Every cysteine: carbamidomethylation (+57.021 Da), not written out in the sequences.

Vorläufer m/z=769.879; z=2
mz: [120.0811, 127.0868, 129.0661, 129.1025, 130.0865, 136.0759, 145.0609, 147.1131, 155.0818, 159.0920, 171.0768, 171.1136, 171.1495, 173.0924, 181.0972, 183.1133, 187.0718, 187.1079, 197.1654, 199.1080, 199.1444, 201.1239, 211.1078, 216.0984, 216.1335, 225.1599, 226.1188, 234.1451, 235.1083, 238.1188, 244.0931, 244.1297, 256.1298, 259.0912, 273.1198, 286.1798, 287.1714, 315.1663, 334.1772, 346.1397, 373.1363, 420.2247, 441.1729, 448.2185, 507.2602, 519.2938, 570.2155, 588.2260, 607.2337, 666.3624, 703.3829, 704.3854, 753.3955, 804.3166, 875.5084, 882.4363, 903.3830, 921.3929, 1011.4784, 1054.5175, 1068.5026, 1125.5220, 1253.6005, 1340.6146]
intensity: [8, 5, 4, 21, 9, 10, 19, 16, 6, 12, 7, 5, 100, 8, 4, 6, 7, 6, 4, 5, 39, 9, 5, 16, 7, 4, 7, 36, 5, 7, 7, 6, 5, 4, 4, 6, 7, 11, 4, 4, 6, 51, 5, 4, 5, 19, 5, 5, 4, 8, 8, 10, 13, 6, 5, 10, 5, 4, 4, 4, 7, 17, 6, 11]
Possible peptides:
- VVSGAGGEESFVWSK: very high, 99%
Mods: none
Calculated mass: 1537.7413 Da
Share of listed intensity explained: 74%
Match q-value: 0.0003
Precursor neutral mass: 1537.743 Da
Residues the ladder does not order: G4-A5
Ions assigned: immonium F at 120.08; int. GA at 129.07; y1-H2O at 129.10; y1-NH3 at 130.09; int. SG at 145.06; y1 at 147.11; immonium W at 159.09; a2 at 171.15; int. GE at 187.07; int. VS at 187.11; b2 at 199.14; int. SGA at 216.10; y2-H2O at 216.13; int. VSG-H2O at 226.12; y2 at 234.15; int. SF at 235.11; int. GGE at 244.09; int. VSG at 244.13; int. EE at 259.09; int. SGAG at 273.12; b3 at 286.18; int. VSGA at 315.17; int. SFV at 334.18; int. GGEE at 373.14; y3 at 420.22; y4 at 519.29; y5 at 666.36; y6 at 753.40; y7 at 882.44; y8 at 1011.48; y9 at 1068.50; y10 at 1125.52; y13 at 1340.61

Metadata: Material from Treponema denticola ATCC 35405 was analysed. Sample details: strain: ATCC 35405. Proteolysis: trypsin. MS instrument: Q Exactive | fragmentation: HCD.